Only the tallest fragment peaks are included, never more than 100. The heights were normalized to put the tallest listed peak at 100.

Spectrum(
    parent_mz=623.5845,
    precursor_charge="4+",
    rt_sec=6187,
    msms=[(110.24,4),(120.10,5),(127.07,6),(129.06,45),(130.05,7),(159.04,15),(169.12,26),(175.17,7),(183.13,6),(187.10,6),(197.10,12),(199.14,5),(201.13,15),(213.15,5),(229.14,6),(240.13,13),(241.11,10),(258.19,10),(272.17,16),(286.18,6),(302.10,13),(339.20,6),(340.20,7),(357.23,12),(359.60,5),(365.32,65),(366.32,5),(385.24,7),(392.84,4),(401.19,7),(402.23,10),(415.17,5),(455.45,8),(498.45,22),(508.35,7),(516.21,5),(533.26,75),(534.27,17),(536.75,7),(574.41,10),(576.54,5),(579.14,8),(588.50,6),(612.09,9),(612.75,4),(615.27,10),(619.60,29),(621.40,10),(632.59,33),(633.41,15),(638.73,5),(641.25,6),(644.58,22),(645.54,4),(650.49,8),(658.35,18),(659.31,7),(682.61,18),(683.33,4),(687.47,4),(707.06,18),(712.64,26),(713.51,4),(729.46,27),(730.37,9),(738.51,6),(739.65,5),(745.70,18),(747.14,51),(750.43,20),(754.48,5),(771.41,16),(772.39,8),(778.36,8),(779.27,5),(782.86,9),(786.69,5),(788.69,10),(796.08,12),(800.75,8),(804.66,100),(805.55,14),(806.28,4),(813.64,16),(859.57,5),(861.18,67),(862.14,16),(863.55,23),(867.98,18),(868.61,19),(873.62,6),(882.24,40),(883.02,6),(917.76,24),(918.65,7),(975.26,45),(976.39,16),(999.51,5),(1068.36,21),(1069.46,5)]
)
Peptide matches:
  KEVWDILDEVIREHPVMLNR (secure, 99%)
Modifications: none | Molecular formula: C111H179N31O32S | Theoretical neutral mass: 2490.3053 Da | Cleavages seen: 14 of 19 | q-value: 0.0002 | Residues the ladder does not order: V10-E13, P15-V16, L18-N19
Peak identities: 804.66: y13^2, 533.26: y4, 861.18: y14^2, 365.32: y6^2, 747.14: y12^2, 975.26: y16^2, 882.24: b14^2, 632.59: y5 or y10^2, 729.46: y6, 917.76: y15^2, 498.45: y8^2 or y12^3, 1068.36: y17^2, 658.35: b5, 745.70: y18^3, 682.61: y11^2, 534.27: y4 iso1, 771.41: b6, 813.64: b13^2, 272.17: b4^2 or y2-17, 159.04: immonium W, 240.13: b2-18, 357.23: b3, 402.23: y3, 788.69: y19^3, 258.19: b2, 730.37: y6 iso1, 455.45: y11^3, 772.39: b6 iso1, 340.20: b3-17, 175.17: y1, 385.24: y3-17, 659.31: b5 iso1, 339.20: b3-18, 754.48: b6-17, 999.51: b8, 110.24: immonium H

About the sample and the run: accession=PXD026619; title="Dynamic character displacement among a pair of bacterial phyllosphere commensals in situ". Species listed for the study: Rhizobium sp. Leaf68 and Sphingomonas sp. Leaf257. Protease for the digest: trypsin. Recorded with HCD fragmentation (instrument: Orbitrap Fusion). Expect fragment mass errors of up to 0.5 m/z.